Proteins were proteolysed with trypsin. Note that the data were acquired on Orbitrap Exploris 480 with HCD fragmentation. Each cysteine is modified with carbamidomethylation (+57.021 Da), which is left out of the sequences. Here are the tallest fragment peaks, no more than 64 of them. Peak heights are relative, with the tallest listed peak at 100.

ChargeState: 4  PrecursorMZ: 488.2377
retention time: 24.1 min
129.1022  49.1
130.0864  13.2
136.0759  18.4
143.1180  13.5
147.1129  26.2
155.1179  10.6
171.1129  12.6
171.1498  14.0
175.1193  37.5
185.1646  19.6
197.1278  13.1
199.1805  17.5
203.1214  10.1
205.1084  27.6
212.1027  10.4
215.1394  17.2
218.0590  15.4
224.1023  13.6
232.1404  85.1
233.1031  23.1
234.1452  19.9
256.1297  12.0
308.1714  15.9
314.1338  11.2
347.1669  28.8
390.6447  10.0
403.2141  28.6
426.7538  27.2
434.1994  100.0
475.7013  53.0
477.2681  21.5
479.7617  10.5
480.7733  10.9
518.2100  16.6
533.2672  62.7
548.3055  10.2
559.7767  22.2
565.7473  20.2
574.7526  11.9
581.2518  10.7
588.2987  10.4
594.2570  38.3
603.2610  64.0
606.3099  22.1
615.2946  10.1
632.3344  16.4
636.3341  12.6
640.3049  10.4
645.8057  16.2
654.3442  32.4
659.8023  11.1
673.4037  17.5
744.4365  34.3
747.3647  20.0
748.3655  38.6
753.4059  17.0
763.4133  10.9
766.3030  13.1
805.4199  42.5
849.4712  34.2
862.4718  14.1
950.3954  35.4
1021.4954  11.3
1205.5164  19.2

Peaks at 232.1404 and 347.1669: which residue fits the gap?
The observed gap, 115.0265, agrees with the residue mass of aspartate (D), 115.0269.

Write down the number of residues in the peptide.
19 amino acid residues.

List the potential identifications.
1) AVHSSEHSDPTGIVVSDGR (confidence 0.99)

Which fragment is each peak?
y4+	434.1994
y2+	232.1404
b12++	603.2610
y5+	533.2672
b9++	475.7013
b12-H2O++	594.2570
y1+	175.1193
b9+	950.3954
y3+	347.1669
b11-H2O++	565.7473
b12+	1205.5164
y6+	632.3344
b3+	308.1714
a2+	143.1180
b2+	171.1129
PTG internal	256.1297
b11++	574.7526
DPT internal	314.1338
b13++	659.8023